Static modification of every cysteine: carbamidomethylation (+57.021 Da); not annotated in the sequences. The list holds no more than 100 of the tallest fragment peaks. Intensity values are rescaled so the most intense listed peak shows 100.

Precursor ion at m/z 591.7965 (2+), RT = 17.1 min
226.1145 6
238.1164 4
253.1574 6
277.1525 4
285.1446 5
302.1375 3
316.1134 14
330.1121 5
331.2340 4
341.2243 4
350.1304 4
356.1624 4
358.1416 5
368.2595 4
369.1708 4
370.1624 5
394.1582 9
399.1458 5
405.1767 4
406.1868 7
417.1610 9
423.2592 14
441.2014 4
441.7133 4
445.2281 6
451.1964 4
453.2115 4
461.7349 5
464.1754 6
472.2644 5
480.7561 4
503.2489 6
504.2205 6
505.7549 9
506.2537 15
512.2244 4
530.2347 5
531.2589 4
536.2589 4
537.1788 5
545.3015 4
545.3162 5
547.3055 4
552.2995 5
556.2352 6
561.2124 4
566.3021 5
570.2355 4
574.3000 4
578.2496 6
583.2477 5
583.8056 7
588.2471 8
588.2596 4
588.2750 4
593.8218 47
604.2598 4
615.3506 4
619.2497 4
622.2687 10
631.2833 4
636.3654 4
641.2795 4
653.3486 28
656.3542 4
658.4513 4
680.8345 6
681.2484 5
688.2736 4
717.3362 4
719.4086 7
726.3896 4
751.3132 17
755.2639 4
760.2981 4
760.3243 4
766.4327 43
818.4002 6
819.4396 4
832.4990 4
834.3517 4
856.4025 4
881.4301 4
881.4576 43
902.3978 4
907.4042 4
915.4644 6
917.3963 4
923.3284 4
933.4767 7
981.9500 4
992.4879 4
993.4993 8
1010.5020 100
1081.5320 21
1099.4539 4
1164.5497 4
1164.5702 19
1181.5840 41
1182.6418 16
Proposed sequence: TAEDLTEYLK
ID confidence: 0.99
Mass error: -2.7 ppm
Bond coverage: 7 of 9
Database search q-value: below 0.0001
Protein match: UvrABC system protein B (uvrB, B2ULI9)
Neutral mass: 1181.578 Da
Order not shown by the fragments: Y8-K10
Explained peaks:
ion	m/z
b3	302.1375
int. AED	316.1134
int. TEY	394.1582
b4-H2O	399.1458
b4	417.1610
y3	423.2592
y8(2+)	505.7549
y4	552.2995
y5	653.3486
y6	766.4327
y7	881.4576
y8-H2O	992.4879
y8	1010.5020
y9	1081.5320

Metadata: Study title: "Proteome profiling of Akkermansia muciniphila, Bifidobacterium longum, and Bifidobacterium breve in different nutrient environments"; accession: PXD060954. Species: Akkermansia muciniphila ATCC BAA-835. Sample conditions: strain: ATCC BAA-835; treatment: monoculture; medium: BHI base medium; material: cell pellet; time: 24 h. Protein digestion was performed with trypsin. The mass spectrometer was timsTOF Pro.